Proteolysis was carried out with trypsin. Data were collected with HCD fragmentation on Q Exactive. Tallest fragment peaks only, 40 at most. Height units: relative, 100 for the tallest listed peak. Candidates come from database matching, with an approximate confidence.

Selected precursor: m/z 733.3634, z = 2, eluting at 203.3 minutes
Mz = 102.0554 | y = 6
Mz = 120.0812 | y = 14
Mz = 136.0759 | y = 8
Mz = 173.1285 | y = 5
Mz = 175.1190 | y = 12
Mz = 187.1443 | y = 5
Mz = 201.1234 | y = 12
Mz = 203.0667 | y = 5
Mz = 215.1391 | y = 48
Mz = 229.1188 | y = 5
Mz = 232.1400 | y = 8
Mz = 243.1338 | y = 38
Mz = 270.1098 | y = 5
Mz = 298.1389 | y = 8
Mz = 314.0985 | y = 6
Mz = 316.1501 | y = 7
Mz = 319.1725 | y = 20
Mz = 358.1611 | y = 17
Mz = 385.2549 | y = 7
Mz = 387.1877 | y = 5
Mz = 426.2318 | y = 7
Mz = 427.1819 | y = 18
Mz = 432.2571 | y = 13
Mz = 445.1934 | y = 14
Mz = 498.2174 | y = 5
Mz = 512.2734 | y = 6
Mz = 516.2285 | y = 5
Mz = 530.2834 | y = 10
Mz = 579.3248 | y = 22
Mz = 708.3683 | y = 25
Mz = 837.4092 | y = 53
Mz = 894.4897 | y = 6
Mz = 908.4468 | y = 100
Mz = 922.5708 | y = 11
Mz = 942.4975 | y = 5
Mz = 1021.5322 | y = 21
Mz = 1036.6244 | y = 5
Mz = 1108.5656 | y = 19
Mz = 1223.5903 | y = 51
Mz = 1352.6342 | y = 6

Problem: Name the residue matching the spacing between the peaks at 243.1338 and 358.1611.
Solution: Measured gap 115.0273 versus residue mass 115.0269: a match to aspartate (D).

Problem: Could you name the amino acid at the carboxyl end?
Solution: Arginine, symbol R.

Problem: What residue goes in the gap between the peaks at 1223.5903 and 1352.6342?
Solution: It works out to 129.0439, which fits glutamate (E) (residue mass 129.0426).

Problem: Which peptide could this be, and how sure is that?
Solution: LEDSLAEEFLSGR - near certain, 99%

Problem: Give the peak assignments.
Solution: {"immonium E": 102.0554, "immonium F": 120.0812, "internal SL-CO": 173.1285, "y1": 175.1190, "internal SL": 201.1234, "internal DS": 203.0667, "a2": 215.1391, "y2": 232.1400, "b2": 243.1338, "internal DSL-H2O": 298.1389, "internal DSL": 316.1501, "y3": 319.1725, "b3": 358.1611, "internal DSLA": 387.1877, "b4-H2O": 427.1819, "y4": 432.2571, "b4": 445.1934, "y5": 579.3248, "y6": 708.3683, "y7": 837.4092, "y8": 908.4468, "y9": 1021.5322, "y10": 1108.5656, "y11": 1223.5903, "y12": 1352.6342}